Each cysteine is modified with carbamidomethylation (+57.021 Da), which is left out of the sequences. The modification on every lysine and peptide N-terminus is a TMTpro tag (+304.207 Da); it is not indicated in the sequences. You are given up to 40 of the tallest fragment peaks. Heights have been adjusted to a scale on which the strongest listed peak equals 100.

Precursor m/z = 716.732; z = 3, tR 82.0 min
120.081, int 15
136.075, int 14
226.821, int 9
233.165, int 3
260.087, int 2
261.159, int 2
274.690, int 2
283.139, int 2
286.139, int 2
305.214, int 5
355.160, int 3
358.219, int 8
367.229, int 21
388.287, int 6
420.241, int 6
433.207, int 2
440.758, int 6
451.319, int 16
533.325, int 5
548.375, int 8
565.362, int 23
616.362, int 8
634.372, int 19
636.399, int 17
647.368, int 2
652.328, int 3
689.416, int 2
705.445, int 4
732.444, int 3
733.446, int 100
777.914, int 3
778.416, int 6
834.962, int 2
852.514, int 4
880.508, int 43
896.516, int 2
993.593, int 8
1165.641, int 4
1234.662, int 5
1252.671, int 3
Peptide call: DLTVFIGDSYPANK
Estimated confidence: confident, 99%
Mods: only the fixed ones; Molecular formula: C86[13C]14H156N18[15N]4O29; Explained intensity: 84%; Cleavages seen: 12 of 13; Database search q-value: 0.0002; From protein: Adventurous gliding motility protein U (agmU, Q6MMZ1)
Matched peaks:
  451.319 y1
  565.362 y2
  636.399 y3
  367.229 y4^2
  896.516 y5
  420.241 b1
  533.325 b2
  634.372 b3
  733.446 b4
  880.508 b5
  993.593 b6
  1165.641 b8
  1252.671 b9
  616.362 b3-18
  1234.662 b9-18
  705.445 a4
  852.514 a5
  233.165 FI-28 internal
  260.087 GDS internal
  261.159 FI internal
  283.139 PAN internal
  286.139 IGD internal
  433.207 FIGD internal
  120.081 imm F
  136.075 imm Y
  305.214 tag ion

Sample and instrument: The sample was prepared from Bdellovibrio bacteriovorus HD100. The enzyme used for digestion was trypsin. Tandem mass spectra were obtained on Orbitrap Fusion Lumos.